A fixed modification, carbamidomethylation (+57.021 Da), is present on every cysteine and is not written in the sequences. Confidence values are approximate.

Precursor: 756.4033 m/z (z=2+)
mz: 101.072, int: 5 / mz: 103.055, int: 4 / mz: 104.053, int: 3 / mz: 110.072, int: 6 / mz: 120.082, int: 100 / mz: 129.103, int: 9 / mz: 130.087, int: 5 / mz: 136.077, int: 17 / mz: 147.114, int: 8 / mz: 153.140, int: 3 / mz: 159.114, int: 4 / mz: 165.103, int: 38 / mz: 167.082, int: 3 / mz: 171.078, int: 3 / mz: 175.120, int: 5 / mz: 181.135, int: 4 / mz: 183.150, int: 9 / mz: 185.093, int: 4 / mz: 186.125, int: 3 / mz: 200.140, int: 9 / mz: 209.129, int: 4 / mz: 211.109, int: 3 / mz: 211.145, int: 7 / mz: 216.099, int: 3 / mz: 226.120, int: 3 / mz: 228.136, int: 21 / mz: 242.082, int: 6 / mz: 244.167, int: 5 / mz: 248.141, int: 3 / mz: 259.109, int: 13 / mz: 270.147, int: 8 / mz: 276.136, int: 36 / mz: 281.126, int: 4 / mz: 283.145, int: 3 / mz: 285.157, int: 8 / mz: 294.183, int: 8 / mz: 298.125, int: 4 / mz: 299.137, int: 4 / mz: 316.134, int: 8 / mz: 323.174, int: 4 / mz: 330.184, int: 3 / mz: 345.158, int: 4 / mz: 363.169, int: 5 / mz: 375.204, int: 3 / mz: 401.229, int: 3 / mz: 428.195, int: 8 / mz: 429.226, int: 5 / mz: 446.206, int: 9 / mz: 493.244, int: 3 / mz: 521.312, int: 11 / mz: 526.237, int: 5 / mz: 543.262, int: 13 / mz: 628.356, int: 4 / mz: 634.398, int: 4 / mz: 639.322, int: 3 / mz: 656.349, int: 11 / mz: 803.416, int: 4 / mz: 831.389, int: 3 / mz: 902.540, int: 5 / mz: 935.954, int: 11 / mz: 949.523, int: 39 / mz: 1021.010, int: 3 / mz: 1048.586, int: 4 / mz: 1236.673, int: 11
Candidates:
1. FQSTVPSMINIFK	0.99
Elemental formula: C70H110N16O19S
Bond coverage: 8 of 12
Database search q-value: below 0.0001
Species: Candida albicans
Stretches of unproven order: F1-Q2, P6-M8, N10-I11
Labelled peaks: imm Q (101.072), imm M (104.053), imm F (120.082), y_1-H2O (129.103), y_1-NH3 (130.087), y_1 (147.114), int. PS-H2O (167.082), int. PS (185.093), int. IN-CO (200.140), int. QS (216.099), int. IN (228.136), a_2 (248.141), b_2-NH3 (259.109), b_2 (276.136), y_2 (294.183), int. PSM-H2O (298.125), int. PSM (316.134), b_3-H2O (345.158), b_3 (363.169), int. NIF (375.204), b_4-H2O (446.206), y_4 (521.312), int. PSMIN (543.262), y_5 (634.398), int. PSMINI (656.349), y_8 (949.523), y_9 (1048.586), y_11 (1236.673)

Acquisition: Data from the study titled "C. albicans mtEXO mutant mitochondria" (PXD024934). Derived from Candida albicans. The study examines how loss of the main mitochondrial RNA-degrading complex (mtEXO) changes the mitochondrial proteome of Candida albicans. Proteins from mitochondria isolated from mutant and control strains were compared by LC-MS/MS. Experimental condition: material: isolated mitochondria; extract: FASP trypsin digest. For digestion, trypsin was used. Spectra from LTQ Orbitrap Elite, fragmentation method HCD.